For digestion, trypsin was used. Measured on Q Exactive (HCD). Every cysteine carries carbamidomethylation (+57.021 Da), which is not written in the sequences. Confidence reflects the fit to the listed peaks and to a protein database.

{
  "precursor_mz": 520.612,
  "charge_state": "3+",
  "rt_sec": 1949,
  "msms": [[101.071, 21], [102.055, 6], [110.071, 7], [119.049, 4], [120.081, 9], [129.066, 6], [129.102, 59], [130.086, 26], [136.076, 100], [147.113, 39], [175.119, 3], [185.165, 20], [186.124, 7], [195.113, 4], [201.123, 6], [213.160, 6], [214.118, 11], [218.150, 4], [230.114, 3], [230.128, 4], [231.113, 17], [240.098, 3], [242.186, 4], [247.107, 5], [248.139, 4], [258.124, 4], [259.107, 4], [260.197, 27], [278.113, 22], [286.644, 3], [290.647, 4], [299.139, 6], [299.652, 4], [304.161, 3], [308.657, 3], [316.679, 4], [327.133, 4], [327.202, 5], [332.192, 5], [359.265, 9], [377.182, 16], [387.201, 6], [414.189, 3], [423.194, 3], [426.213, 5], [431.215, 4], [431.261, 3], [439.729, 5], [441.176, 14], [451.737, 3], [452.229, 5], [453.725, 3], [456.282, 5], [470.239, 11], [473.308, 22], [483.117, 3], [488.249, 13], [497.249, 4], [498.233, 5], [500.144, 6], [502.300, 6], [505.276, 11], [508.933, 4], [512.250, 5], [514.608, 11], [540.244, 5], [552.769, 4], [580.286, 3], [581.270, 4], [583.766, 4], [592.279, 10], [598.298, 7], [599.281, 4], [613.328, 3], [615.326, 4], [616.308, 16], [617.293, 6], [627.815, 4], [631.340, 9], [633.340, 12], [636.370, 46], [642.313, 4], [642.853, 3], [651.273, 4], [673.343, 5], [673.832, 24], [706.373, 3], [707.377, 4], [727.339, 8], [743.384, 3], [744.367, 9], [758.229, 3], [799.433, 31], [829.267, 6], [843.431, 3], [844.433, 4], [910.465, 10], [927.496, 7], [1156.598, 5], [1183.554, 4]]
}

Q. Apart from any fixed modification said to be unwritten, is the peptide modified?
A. Modifications to report: none.

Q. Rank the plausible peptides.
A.
1. QFKTQQYYNVLK: 99%

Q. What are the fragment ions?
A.
a1	101.071
imm(F)	120.081
y1-H2O	129.102
y1-NH3	130.086
imm(Y)	136.076
y1	147.113
int VL-CO	185.165
int NV-CO	186.124
int VL	213.160
int NV	214.118
int TQ	230.114
y2-H2O	242.186
a2	248.139
b2-H2O	258.124
b2-NH3	259.107
y2	260.197
int YN	278.113
int YY-CO	299.139
b5-NH3++	308.657
int YY	327.133
int NVL	327.202
y3	359.265
int YNV	377.182
b3-NH3	387.201
int YYN	441.176
b7-H2O++	453.725
y4-NH3	456.282
y4	473.308
b4-NH3	488.249
b4	505.276
p-H2O+++	514.608
int YYNV	540.244
b9-H2O++	592.279
b5-H2O	615.326
b5-NH3	616.308
b5	633.340
y5	636.370
y10++	642.853
y11-H2O++	707.377
b6-H2O	743.384
b6-NH3	744.367
y6	799.433
y7-NH3	910.465
y7	927.496
y9	1156.598
b9-H2O	1183.554

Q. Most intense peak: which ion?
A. The peak at m/z 136.076 is assigned to imm(Y), which represents the immonium ion of tyrosine.